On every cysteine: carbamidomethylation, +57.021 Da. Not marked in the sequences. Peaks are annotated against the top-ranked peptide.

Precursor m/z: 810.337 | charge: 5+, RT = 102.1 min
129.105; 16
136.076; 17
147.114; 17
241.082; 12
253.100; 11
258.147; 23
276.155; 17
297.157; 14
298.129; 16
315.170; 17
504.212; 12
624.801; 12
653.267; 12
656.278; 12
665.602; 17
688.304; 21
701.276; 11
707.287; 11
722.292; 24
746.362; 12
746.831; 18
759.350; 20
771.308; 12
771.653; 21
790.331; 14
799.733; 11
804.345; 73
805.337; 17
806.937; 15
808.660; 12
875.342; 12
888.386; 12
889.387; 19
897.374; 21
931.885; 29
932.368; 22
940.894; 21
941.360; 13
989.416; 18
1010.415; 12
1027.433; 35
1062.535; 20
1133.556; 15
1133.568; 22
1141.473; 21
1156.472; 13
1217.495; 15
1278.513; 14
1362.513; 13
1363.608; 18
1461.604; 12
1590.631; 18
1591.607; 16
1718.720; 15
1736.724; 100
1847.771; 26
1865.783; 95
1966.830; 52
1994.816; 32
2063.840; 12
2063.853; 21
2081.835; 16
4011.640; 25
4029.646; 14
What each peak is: 147.114 [y1 +K]; 276.155 [y2 +E]; 1062.535 [y9]; 1133.556 [y10 +A]; 624.801 [y11^2+ +D]; 1363.608 [y12 +D]; 746.831 [y13^2+ +E]; 804.345 [y14^2+ +D]; 1865.783 [y16 +EE]; 1966.830 [y17 +T]; 656.278 [y17^3+]; 1027.433 [y18^2+ +S]; 790.331 [y22^3+]; 315.170 [b3 +NSI]; 889.387 [b9]; 1141.473 [b11 +HD]; 1278.513 [b12 +H]; 1736.724 [b17]; 897.374 [b18^2+ +G]; 940.894 [b19^2+ +S]; 1994.816 [b20 +N]; 665.602 [b20^3+]; 2081.835 [b21 +S]; 1156.472 [b23^2+ +TE]; 771.308 [b23^3+]; 258.147 [y2-H2O]; 1590.631 [y14-NH3]; 1847.771 [y16-H2O]; 297.157 [b3-H2O]; 1718.720 [b17-H2O]; 931.885 [b19-H2O^2+]; 932.368 [b19-NH3^2+]; 2063.840 [b21-H2O]; 806.937 [p-NH3^5+]
Proposed peptide: NSIAGHGHDHDHGQDTGGSNSTEEDEDDAAMREAEVEK [99%]
Elemental formula: C158H239N53O71S | Theoretical neutral mass: 4046.6441 Da | Explained intensity: 65% | Measured neutral mass: 4046.649 Da

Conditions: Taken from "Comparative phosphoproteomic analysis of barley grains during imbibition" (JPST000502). Recorded for this sample: organism: Hordeum vulgare; strain: Golden Promise; material: embryo; extract: phosphopeptide enrichment (HAMMOC, titania). The protein sample was treated with trypsin for digestion. Instrument used: TripleTOF 5600.